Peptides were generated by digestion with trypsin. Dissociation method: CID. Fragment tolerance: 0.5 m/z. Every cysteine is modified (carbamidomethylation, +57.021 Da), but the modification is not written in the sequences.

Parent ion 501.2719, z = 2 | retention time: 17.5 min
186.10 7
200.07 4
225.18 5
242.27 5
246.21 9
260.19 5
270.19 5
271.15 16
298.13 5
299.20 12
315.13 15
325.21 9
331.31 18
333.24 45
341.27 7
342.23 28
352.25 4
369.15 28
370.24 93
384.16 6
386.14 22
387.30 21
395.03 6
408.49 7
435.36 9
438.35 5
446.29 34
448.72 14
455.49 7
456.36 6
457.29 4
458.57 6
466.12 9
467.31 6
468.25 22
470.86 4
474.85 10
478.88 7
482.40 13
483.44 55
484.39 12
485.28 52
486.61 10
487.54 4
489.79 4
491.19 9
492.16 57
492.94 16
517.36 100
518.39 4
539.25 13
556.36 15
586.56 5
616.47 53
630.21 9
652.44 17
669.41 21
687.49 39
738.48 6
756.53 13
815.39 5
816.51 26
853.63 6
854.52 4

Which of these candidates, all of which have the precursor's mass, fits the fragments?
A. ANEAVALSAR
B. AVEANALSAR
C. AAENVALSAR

A fits best.

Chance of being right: 99%
Explained peaks:
mz,ion
246.21,y2
333.24,y3
446.29,y4
517.36,y5
616.47,y6
687.49,y7
816.51,y8
186.10,b2
315.13,b3
386.14,b4
485.28,b5
556.36,b6
669.41,b7
756.53,b8
298.13,b3-NH3
369.15,b4-NH3
468.25,b5-NH3
539.25,b6-NH3
652.44,b7-NH3
738.48,b8-H2O
492.16,precursor-H2O(2+)
518.39,y5 iso1